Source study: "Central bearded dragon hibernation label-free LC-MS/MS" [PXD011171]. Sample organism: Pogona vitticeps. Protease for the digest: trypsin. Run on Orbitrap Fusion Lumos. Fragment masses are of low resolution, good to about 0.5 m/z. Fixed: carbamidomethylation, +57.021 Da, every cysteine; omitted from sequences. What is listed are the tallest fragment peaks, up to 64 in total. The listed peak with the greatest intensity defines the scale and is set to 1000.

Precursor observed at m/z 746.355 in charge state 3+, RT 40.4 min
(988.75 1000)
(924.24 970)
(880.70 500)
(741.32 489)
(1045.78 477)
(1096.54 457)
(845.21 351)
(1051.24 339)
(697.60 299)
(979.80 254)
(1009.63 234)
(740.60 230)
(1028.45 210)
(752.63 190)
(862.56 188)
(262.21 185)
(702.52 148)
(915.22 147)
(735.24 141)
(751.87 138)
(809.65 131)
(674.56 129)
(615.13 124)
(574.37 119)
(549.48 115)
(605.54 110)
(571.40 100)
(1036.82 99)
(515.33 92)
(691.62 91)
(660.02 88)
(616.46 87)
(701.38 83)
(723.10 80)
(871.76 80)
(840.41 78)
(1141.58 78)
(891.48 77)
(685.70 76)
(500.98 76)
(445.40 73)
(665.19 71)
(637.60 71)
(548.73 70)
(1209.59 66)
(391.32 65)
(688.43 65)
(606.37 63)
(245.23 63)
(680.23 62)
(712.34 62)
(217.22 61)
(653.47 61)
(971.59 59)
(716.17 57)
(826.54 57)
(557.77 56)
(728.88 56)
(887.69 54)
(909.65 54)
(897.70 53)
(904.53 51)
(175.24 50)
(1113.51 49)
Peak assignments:
- y(1), 175.24
- b(2)-NH3, 245.23
- b(2), 262.21
- b(3), 391.32
- y(4), 445.40
- b(10)++, 571.40
- y(5), 574.37
- y(10)++, 605.54
- b(11)++, 615.13
- y(16)+++, 616.46
- y(18)+++, 697.60
- y(6), 702.52
- b(7), 735.24
- precursor-H2O+++, 740.60
- y(12)++, 751.87
- y(13)++, 809.65
- y(14)++, 845.21
- y(7), 862.56
- y(15)++, 880.70
- b(8), 891.48
- y(16)-H2O++, 915.22
- y(16)++, 924.24
- y(17)-H2O++, 979.80
- y(17)++, 988.75
- y(8), 1009.63
- b(9), 1028.45
- y(18)-H2O++, 1036.82
- y(18)++, 1045.78
- y(9), 1096.54
- b(10), 1141.58
- y(10), 1209.59
Suggested sequence: FNESAADRHISFCKEQAAR
How sure: confident
PTMs: only the fixed ones; Monoisotopic mass: 2236.0443 Da; Bond coverage: 16 of 18; Protein: Zinc finger C2HC domain-containing protein 1A (ZC2HC1A, A0ABM5GBY0); Residues whose order the peaks leave open: Q16-A18